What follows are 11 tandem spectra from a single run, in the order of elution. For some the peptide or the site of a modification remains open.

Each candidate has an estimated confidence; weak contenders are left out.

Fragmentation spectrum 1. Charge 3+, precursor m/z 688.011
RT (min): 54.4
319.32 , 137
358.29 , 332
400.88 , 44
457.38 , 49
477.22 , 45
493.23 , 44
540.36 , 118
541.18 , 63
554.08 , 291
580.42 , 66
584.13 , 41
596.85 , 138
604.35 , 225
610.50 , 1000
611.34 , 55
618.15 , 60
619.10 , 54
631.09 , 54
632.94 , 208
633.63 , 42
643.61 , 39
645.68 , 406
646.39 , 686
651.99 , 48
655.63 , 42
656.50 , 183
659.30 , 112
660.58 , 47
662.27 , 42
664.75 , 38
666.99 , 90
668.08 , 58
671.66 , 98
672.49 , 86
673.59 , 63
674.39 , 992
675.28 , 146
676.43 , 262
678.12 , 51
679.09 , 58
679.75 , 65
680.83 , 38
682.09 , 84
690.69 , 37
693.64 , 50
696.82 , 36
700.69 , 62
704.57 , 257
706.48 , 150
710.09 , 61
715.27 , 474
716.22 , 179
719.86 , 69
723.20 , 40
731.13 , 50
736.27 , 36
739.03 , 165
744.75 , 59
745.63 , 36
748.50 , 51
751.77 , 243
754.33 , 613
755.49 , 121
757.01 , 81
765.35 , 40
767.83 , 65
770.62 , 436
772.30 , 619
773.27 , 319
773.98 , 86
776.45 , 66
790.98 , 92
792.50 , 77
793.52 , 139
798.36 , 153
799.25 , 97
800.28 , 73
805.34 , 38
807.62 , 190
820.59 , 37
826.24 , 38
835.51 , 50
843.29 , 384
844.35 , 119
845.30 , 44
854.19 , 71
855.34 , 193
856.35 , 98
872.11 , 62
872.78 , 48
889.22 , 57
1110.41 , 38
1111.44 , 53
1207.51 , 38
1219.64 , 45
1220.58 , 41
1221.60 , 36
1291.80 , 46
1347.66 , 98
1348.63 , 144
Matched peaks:
618.15: y6+
715.27: y7+ +P
358.29: y7++
772.30: y8+ +G
843.29: y9+ +A
1110.41: y12+ +PGL
1207.51: y13+ +P
604.35: y13++
632.94: y14++ +G
706.48: y15++ +M[Oxidation]
798.36: b6+
855.34: b7+ +G
1219.64: b11+
610.50: b11++
645.68: b12++ +A
1347.66: b13+ +G
674.39: b13++
770.62: b15-H2O++
554.08: b10++ or b4+
682.09: prec-H2O+++
716.22: y7+ M+1
773.27: y8+ M+1
799.25: b6+ M+1
844.35: y9+ M+1
856.35: b7+ M+1
1220.58: b11+ M+1
Peptide call: [TMT6plex]-GPP[Oxidation]GPM[Oxidation]GPPGLAGPP[Oxidation]GESGR (long shot) / [TMT6plex]-GPP[Oxidation]GP[Oxidation]MGPPGLAGPP[Oxidation]GESGR (long shot) / [TMT6plex]-GP[Oxidation]P[Oxidation]GPMGPPGLAGPP[Oxidation]GESGR (long shot)

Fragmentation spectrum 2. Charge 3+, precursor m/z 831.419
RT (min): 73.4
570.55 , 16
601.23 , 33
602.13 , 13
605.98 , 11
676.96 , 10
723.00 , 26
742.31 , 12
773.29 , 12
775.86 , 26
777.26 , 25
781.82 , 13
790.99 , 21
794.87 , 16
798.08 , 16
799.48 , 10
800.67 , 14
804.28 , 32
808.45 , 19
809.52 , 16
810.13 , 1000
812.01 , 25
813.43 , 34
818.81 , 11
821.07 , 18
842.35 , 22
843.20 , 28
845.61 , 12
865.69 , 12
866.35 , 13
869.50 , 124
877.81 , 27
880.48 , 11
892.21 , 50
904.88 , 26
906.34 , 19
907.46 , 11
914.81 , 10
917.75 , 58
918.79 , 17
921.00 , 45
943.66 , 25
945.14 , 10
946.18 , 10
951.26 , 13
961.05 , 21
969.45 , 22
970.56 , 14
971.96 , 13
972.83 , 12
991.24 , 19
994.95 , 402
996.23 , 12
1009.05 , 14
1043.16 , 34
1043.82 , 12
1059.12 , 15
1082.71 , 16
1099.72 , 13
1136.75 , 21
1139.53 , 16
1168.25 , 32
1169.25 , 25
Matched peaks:
813.43: y6+
969.45: y7+ +R
921.00: y16++
994.95: y17++ +F
970.56: y7+ M+1
Peptide call: [TMT6plex]-M[Oxidation]QFPMEMAAAP[Oxidation]GRP[Oxidation]GPP[Oxidation]GK[TMT6plex] (long shot) / [TMT6plex]-M[Oxidation]QFPMEMAAAP[Oxidation]GRPGP[Oxidation]P[Oxidation]GK[TMT6plex] (long shot)

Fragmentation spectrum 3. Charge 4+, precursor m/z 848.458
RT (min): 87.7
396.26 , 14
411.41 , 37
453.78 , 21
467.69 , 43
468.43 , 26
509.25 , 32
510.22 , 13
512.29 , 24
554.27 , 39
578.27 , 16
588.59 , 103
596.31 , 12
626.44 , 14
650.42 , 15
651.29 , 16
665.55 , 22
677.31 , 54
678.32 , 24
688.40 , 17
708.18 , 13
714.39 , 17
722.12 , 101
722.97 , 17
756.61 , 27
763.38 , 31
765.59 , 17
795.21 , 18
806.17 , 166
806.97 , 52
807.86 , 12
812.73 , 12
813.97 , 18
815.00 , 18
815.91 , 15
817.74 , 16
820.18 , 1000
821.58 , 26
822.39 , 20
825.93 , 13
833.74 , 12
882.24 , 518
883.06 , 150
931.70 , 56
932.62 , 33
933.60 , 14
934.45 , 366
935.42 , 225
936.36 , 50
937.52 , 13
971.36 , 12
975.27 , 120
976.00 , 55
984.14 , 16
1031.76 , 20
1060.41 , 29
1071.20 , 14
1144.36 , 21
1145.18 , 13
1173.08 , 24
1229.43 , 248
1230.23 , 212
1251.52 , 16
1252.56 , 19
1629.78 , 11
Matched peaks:
882.24: y16++
588.59: y16+++
931.70: y17++ +V
975.27: y18++ +S
1031.76: y19++ +I
1060.41: y20++ +G
1144.36: y22++ +PA
763.38: y22+++
1173.08: y23++ +G
1229.43: y24++ +P[Oxidation]
820.18: y24+++
554.27: b4+
821.58: b7+ +PP[Oxidation]G
411.41: b7++
934.45: b8+ +I
665.55: b13++
722.12: b14++ +I
806.17: b16-H2O++
935.42: b8+ M+1
Peptide call: [TMT6plex]-GP[Oxidation]PGPP[Oxidation]GIP[Oxidation]GPAGISVPGK[TMT6plex]P[Oxidation]GQQGPTGAP[Oxidation]GPR (long shot) / [TMT6plex]-GPP[Oxidation]GPP[Oxidation]GIP[Oxidation]GPAGISVPGK[TMT6plex]PGQQGP[Oxidation]TGAP[Oxidation]GPR (long shot)

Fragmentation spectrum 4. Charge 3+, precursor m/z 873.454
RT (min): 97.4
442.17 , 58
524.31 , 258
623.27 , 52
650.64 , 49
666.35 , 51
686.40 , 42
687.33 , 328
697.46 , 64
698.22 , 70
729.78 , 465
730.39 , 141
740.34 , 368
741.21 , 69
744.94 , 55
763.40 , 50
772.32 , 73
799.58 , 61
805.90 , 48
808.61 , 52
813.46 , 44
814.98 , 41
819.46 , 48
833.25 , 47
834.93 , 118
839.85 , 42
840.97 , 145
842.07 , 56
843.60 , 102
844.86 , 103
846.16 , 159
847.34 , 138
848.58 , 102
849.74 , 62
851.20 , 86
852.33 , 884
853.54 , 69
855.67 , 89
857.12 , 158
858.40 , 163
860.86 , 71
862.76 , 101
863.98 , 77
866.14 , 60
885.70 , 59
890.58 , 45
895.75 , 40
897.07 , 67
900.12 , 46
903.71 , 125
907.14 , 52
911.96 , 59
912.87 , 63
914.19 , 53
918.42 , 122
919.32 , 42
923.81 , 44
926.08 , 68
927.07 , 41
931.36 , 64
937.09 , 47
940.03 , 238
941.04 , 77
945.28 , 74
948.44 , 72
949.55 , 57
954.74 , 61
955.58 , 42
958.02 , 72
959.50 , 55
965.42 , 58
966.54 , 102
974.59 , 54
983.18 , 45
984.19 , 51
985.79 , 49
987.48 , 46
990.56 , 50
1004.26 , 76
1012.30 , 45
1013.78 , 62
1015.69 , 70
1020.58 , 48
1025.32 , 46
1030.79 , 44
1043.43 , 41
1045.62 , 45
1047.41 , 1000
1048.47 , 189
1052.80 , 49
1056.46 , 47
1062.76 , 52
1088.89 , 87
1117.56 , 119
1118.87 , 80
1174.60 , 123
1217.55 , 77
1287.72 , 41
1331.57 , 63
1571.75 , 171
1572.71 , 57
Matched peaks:
442.17: y4+
740.34: y7+ +P[Oxidation]GQ
1047.41: y10+ +P[Oxidation]GH
524.31: y10++
1217.55: y12+ +GI
1331.57: y13+ +N
666.35: y13++
966.54: y19++
687.33: b5+
1117.56: b9+
1174.60: b10+ +G
1287.72: b11+ +I
729.78: b13++ +NG
1571.75: b14+ +I
940.03: b17++ +P[Oxidation]GH
1088.89: b20++ +P[Oxidation]GQ
741.21: y7+ M+1
1048.47: y10+ M+1
1572.71: b14+ M+1
Peptide call: [TMT6plex]-GPM[Oxidation]GVP[Oxidation]GFLGINGIP[Oxidation]GHP[Oxidation]GQP[Oxidation]GPR (toss-up) / [TMT6plex]-GP[Oxidation]MGVP[Oxidation]GFLGINGIP[Oxidation]GHP[Oxidation]GQP[Oxidation]GPR (long shot)

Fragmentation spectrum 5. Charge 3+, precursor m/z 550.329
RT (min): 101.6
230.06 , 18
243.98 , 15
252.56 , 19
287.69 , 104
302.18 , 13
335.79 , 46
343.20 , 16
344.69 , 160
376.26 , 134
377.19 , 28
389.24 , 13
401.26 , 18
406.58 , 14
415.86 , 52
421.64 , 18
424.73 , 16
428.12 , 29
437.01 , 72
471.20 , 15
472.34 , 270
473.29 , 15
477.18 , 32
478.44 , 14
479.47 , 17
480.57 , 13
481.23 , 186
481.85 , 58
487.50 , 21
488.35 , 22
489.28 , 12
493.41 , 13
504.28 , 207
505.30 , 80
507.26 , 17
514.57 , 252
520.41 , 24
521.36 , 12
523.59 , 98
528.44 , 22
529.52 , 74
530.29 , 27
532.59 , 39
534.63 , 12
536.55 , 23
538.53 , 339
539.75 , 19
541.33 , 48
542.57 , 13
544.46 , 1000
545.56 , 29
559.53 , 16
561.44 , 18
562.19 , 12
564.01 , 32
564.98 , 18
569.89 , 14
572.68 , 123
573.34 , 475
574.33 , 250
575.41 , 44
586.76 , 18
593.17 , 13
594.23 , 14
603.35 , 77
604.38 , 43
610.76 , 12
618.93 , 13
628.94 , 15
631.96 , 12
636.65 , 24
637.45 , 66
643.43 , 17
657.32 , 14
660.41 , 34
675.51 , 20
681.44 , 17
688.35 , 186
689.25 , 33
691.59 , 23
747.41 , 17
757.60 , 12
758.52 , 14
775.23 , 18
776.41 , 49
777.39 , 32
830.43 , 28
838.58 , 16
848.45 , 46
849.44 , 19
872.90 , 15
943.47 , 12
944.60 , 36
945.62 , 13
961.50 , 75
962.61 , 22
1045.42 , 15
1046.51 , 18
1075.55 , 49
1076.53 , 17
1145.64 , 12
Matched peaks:
376.26: y1+ +K[TMT6plex]
477.18: y2+ +T
574.33: y3+ +P
287.69: y3++
688.35: y4+ +N
344.69: y4++
660.41: b4+
848.45: b6+ +ST
961.50: b7+ +I
481.23: b7++
1075.55: b8+ +N
538.53: b8++
637.45: b10++ +PT
830.43: b6-H2O+
472.34: b7-H2O++
544.46: prec-H2O+++
377.19: y1+ M+1
575.41: y3+ M+1
689.25: y4+ M+1
849.44: b6+ M+1
962.61: b7+ M+1
1076.53: b8+ M+1
Peptide call: [TMT6plex]-VTVMSTINPTK[TMT6plex] (very likely)

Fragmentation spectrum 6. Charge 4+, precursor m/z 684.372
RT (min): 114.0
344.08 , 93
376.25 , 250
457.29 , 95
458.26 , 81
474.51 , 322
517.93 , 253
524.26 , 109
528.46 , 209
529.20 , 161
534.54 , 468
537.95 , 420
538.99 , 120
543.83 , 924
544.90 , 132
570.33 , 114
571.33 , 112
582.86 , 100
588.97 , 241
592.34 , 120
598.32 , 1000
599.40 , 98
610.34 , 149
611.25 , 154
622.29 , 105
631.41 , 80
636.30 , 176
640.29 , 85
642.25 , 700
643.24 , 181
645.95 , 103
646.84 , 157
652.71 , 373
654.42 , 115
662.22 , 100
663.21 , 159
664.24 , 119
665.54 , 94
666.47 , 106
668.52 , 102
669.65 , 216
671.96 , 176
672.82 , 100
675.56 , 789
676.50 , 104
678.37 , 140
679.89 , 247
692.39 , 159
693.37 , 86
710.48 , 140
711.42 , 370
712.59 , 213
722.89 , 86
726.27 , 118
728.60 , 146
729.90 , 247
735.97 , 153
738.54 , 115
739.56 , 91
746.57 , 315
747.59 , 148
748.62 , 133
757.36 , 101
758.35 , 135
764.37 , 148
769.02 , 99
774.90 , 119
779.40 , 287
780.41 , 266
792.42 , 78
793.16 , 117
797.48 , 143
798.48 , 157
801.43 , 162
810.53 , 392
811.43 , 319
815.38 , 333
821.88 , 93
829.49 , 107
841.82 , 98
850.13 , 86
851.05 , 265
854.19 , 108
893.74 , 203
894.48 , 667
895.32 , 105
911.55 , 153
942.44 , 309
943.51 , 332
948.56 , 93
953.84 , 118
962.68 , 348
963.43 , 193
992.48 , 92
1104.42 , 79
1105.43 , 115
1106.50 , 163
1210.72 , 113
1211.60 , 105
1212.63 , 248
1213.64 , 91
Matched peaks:
529.20: y4+
692.39: y5+ +Y
779.40: y6+ +S
942.44: y7+ +Y
1105.43: y8+ +Y
821.88: y14++
962.68: y17++ +HSG
642.25: y17+++
598.32: b4+
711.42: b5+ +L
810.53: b6+ +V
474.51: b7++ +H
517.93: b8++ +S
610.34: b10++ +GQ
645.95: b11++ +A
746.57: b14++ +SGG
815.38: b15++ +H
543.83: b15+++
792.42: b6-H2O+
599.40: b4+ M+1
693.37: y5+ M+1
712.59: b5+ M+1
Peptide call: [TMT6plex]-LVGVLVHSGQASGGHYYSYIIQR with an M+1 precursor (toss-up) / [TMT6plex]-LVGVLVHSGQASGGHYYSYIIQ[Deamidated]R (long shot)

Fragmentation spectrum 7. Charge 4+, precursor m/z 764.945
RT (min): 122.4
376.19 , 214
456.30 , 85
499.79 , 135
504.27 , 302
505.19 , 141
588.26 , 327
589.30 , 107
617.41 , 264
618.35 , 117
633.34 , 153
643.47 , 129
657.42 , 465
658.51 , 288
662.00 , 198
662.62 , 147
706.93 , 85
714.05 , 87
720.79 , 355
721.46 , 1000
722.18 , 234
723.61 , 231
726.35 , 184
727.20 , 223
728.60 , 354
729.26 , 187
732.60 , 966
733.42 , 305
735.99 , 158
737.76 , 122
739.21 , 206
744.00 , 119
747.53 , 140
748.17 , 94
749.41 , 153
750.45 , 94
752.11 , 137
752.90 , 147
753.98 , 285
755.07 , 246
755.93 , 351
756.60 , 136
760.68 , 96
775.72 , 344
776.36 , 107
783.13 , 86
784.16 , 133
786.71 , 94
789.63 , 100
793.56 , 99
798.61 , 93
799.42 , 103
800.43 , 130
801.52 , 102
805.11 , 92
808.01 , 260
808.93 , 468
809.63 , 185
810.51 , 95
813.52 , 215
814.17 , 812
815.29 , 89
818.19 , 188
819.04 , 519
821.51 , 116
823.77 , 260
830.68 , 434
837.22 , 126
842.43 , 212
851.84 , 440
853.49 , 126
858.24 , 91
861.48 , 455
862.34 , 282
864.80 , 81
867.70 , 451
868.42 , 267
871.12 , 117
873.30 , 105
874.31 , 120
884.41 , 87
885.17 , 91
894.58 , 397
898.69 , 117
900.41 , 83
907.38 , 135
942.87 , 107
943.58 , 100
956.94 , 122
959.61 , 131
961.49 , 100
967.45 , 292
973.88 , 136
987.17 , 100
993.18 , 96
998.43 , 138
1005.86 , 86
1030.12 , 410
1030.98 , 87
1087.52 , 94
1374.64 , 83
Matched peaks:
376.19: y1+ +K[TMT6plex]
504.27: y2+ +Q
617.41: y3+ +I
732.60: y4+ +D
861.48: y5+ +E
998.43: y6+ +H
808.93: y12++
588.26: b3+ +[TMT6plex]-NML
720.79: b9++
818.19: b11++ +PP
867.70: b12++ +V
973.88: b14++ +PN[Deamidated]
1030.12: b15++ +L
814.17: b18+++ +HED
851.84: b19+++ +I
894.58: b20+++ +Q
589.30: b3+ M+1
618.35: y3+ M+1
733.42: y4+ M+1
862.34: y5+ M+1
Peptide call: [TMT6plex]-NMLPSTPLK[TMT6plex]PPVPN[Deamidated]LHEDIQK[TMT6plex] (toss-up) / [TMT6plex]-N[Deamidated]MLPSTPLK[TMT6plex]PPVPNLHEDIQK[TMT6plex] (long shot) / [TMT6plex]-NMLPSTPLK[TMT6plex]PPVPNLHEDIQK[TMT6plex] with an M+1 precursor (long shot)

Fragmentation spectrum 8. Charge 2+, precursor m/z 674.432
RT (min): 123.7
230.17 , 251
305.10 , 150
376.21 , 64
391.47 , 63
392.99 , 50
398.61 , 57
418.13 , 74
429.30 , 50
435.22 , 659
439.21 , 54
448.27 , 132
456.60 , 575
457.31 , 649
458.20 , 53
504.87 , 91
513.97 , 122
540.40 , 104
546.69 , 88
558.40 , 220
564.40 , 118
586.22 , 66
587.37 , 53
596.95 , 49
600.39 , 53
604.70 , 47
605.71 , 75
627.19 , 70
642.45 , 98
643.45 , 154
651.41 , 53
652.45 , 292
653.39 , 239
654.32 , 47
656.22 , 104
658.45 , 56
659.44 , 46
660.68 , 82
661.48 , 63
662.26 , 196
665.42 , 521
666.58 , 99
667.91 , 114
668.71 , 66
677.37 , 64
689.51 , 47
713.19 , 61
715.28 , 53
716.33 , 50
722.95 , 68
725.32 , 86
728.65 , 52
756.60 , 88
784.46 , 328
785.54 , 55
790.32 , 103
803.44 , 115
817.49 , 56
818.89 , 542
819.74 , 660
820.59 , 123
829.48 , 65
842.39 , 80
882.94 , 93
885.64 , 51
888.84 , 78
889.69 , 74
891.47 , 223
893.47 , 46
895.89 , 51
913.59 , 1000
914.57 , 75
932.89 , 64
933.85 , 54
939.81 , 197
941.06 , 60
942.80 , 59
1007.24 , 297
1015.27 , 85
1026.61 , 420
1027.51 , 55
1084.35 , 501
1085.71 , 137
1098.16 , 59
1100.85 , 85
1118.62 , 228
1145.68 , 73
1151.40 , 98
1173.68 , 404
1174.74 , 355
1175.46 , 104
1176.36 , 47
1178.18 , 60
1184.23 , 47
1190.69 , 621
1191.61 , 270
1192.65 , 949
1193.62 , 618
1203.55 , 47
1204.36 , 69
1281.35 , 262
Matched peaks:
435.22: y3+ +LFR
564.40: y4+ +E
677.37: y5+ +L
790.32: y6+ +I
891.47: y7+ +T
457.31: b2+ +K[TMT6plex]V
558.40: b3+ +T
784.46: b5+ +IL
913.59: b6+ +E
1026.61: b7+ +L
513.97: b7++
1173.68: b8+ +F
305.10: y2-NH3+
418.13: y3-NH3+
439.21: b2-H2O+
540.40: b3-H2O+
429.30: a2+
643.45: a4+
1145.68: a8+
665.42: prec-H2O++
458.20: b2+ M+1
785.54: b5+ M+1
914.57: b6+ M+1
1027.51: b7+ M+1
1174.74: b8+ M+1
Peptide call: K[TMT6plex]VTILELFR (very likely)

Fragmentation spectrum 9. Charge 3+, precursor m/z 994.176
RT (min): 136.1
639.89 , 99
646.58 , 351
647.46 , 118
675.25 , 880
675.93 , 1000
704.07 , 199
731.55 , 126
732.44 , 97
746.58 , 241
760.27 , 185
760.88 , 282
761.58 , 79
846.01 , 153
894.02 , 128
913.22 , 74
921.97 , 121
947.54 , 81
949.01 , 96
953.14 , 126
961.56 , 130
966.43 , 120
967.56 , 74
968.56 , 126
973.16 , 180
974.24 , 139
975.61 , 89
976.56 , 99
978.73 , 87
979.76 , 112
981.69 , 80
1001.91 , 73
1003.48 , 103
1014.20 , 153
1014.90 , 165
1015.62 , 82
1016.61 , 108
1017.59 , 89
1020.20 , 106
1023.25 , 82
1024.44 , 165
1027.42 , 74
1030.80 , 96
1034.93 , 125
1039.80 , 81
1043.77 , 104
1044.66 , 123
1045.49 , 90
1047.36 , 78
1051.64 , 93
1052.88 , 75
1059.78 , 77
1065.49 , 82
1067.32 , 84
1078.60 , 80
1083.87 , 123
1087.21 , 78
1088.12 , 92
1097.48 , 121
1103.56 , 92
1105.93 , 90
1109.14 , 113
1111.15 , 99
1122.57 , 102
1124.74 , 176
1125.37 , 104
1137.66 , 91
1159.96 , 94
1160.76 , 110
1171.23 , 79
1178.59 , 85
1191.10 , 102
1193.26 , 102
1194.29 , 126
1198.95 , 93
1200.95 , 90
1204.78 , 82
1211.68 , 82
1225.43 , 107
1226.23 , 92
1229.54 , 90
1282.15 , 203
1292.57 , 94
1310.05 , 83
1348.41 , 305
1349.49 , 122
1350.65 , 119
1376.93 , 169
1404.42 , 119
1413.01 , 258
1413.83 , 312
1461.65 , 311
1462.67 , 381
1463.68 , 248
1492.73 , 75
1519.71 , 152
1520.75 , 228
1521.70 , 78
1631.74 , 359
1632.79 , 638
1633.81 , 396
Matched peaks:
1024.44: y8+
646.58: y11++ +PP[Oxidation]G
1348.41: y12+ +G
1461.65: y13+ +P[Oxidation]
731.55: y13++
1631.74: y15+ +GL
704.07: b13++
1519.71: b14+ +L
760.27: b14++
1632.79: b15+ +P[Oxidation]
894.02: b17++ +GP
675.25: b12++ or y12++
1349.49: y12+ M+1
1633.81: b15+ M+1
Peptide call: [TMT6plex]-GPP[Oxidation]GRP[Oxidation]GLP[Oxidation]GADGLP[Oxidation]GPP[Oxidation]GTM[Oxidation]LMLPFR (long shot)

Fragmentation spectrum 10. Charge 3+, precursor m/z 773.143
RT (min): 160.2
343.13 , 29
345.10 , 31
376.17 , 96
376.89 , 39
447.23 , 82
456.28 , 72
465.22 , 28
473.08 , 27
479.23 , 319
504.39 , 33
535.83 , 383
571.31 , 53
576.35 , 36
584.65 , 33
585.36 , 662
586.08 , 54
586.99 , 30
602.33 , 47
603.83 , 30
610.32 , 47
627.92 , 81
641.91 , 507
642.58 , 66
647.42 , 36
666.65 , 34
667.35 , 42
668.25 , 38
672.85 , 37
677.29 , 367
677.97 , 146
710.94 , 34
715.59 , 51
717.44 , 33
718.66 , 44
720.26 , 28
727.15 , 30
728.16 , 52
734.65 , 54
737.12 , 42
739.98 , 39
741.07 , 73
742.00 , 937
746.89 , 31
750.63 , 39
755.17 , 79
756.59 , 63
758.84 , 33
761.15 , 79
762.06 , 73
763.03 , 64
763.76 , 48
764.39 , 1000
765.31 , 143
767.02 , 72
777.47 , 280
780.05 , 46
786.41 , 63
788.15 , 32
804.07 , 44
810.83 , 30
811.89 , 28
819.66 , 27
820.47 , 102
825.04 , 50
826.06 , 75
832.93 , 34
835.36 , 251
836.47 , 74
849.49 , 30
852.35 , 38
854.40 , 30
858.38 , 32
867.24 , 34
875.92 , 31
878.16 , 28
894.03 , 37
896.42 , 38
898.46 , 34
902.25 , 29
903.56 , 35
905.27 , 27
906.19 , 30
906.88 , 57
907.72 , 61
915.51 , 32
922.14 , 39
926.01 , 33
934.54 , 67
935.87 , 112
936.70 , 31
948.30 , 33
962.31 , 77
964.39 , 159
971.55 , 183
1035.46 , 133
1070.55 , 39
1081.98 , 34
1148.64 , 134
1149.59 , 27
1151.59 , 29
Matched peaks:
376.17: y1+ +K[TMT6plex]
447.23: y2+ +A
610.32: y3+ +Y
667.35: y4+ +G
764.39: y5+ +P
835.36: y6+ +A
964.39: y7+ +Q[Deamidated]
1035.46: y8+ +A
1148.64: y9+ +I
343.13: b1+ +[TMT6plex]-L
456.28: b2+ +L
820.47: b6+
479.23: b7++ +H
1070.55: b8+ +I
535.83: b8++
585.36: b9++ +V
641.91: b10++ +I
677.29: b11++ +A
742.00: b12++ +Q[Deamidated]
777.47: b13++ +A
935.87: b16++ +PGY
971.55: b17++ +A
765.31: y5+ M+1
836.47: y6+ M+1
1149.59: y9+ M+1
Peptide call: [TMT6plex]-LLPPGIHIVIAQ[Deamidated]APGYAK[TMT6plex] (near certain)

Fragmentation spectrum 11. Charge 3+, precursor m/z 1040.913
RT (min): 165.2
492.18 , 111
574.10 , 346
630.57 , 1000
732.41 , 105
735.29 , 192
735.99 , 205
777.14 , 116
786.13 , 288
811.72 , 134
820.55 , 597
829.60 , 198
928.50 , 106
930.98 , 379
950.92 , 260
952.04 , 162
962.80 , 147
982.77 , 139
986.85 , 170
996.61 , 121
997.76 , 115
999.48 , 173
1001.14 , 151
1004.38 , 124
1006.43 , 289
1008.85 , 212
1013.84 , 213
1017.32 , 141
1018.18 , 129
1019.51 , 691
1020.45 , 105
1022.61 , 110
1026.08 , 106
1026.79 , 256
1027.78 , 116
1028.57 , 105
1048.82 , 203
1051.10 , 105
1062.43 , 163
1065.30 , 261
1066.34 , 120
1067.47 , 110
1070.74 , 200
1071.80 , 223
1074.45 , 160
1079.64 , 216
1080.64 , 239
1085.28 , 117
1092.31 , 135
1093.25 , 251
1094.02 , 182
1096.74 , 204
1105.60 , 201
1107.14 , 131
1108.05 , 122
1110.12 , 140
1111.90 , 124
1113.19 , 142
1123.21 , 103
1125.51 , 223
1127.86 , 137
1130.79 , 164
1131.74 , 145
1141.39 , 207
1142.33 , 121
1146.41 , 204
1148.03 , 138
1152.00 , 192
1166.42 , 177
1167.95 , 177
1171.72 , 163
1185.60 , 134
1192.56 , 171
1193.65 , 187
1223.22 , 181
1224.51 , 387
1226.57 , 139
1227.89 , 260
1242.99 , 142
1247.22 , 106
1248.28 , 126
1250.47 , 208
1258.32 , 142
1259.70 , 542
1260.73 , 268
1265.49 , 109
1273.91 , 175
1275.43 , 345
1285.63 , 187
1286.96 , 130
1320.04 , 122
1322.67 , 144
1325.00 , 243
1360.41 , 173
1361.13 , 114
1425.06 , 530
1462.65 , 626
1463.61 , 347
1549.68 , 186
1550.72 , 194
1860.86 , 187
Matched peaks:
1065.30: y9+
1462.65: y13+
1549.68: y14+ +S
1860.86: y17+ +PLT
930.98: y17++
1125.51: y20++ +LYL
574.10: b6++
1259.70: b7+ +L
630.57: b7++
786.13: b10++ +PLT
829.60: b11++ +S
928.50: b13++ +PT
1275.43: b19++
1325.00: b20++ +V
1360.41: b21++ +A
1425.06: b22++ +E
1019.51: b15-H2O++ or b15-NH3++
1193.65: b18++ or y10+
1066.34: y9+ M+1
1260.73: b7+ M+1
1463.61: y13+ M+1
1550.72: y14+ M+1
Peptide call: [TMT6plex]-K[TMT6plex]PSVLYLPLTSPTAQMEAYVAEPR with an M+1 precursor (near certain)

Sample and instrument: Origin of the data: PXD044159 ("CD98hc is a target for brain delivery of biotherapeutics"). Taxon: Homo sapiens. Brain capillaries lysed in DDM buffer, sonicated, reduced/alkylated, TCA-precipitated, LysC/trypsin digested, TMT 10-plex labelled, pooled, high-pH reversed-phase fractionated into 8 fractions; LC-MS2/MS3 on Orbitrap Fusion. The proteins underwent trypsin digestion. MS2 spectra: CID, acquired on Orbitrap Fusion. Expect fragment mass errors of up to 0.5 m/z.